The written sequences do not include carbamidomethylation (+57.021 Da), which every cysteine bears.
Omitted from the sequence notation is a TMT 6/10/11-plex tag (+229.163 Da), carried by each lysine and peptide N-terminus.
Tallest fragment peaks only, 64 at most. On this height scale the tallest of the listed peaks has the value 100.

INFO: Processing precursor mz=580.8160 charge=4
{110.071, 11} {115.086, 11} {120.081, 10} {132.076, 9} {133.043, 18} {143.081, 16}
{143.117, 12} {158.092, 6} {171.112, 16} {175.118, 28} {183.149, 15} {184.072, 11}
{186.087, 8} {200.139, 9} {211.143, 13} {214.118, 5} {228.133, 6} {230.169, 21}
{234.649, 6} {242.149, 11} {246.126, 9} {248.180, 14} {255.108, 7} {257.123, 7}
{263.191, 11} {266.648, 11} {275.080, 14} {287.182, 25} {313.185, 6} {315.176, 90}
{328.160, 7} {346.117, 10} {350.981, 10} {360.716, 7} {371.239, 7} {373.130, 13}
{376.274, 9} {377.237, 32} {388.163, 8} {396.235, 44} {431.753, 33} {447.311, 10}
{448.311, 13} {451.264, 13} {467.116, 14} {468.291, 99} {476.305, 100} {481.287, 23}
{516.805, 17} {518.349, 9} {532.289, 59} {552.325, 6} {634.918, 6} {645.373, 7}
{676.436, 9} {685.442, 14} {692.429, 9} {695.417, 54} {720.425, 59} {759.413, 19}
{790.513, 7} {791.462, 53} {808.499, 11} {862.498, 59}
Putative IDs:
1) FVPFAAVAAANCINIPLM[Oxidation]R, 99%
Modifications: oxidation on M18 | Monoisotopic mass: 2319.2435 Da | Precursor error: -3.7 ppm | Order not shown by the fragments: P3-F4, V7-I13, P16-M18
Annotation:
{110.071, 11}(none) {115.086, 11}(none) {120.081, 10}(F immonium) {132.076, 9}(none) {133.043, 18}(C(cam) immonium) {143.081, 16}(none)
{143.117, 12}(none) {158.092, 6}(y1-NH3) {171.112, 16}(none) {175.118, 28}(y1) {183.149, 15}(none) {184.072, 11}(none)
{186.087, 8}(none) {200.139, 9}(none) {211.143, 13}(none) {214.118, 5}(internal AAA) {228.133, 6}(none) {230.169, 21}(intact tag)
{234.649, 6}(y4-CH4SO++) {242.149, 11}(internal AAV) {246.126, 9}(none) {248.180, 14}(none) {255.108, 7}(none) {257.123, 7}(internal AAN)
{263.191, 11}(none) {266.648, 11}(y4++) {275.080, 14}(none) {287.182, 25}(none) {313.185, 6}(internal AAVA) {315.176, 90}(none)
{328.160, 7}(internal AAAN) {346.117, 10}(internal ANC) {350.981, 10}(none) {360.716, 7}(none) {371.239, 7}(y3-CH4SO) {373.130, 13}(none)
{376.274, 9}(none) {377.237, 32}(b1) {388.163, 8}(internal NCI) {396.235, 44}(none) {431.753, 33}(none) {447.311, 10}(none)
{448.311, 13}(a2) {451.264, 13}(none) {467.116, 14}(none) {468.291, 99}(y4-CH4SO) {476.305, 100}(b2) {481.287, 23}(none)
{516.805, 17}(none) {518.349, 9}(none) {532.289, 59}(y4) {552.325, 6}(none) {634.918, 6}(none) {645.373, 7}(y5)
{676.436, 9}(none) {685.442, 14}(none) {692.429, 9}(a4) {695.417, 54}(y6-CH4SO) {720.425, 59}(b4) {759.413, 19}(y6)
{790.513, 7}(none) {791.462, 53}(b5) {808.499, 11}(y7-CH4SO) {862.498, 59}(b6)

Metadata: Taxon: Mus musculus. Conditions of this sample: material: CD4+ T cell blasts; extract: streptavidin affinity purification; mixed: p110δ-AviTag vs control pull-down, unstimulated vs TCR-stimulated. Peptides were produced with trypsin as the protease. Fragment spectra were generated by HCD and measured on Q Exactive Plus.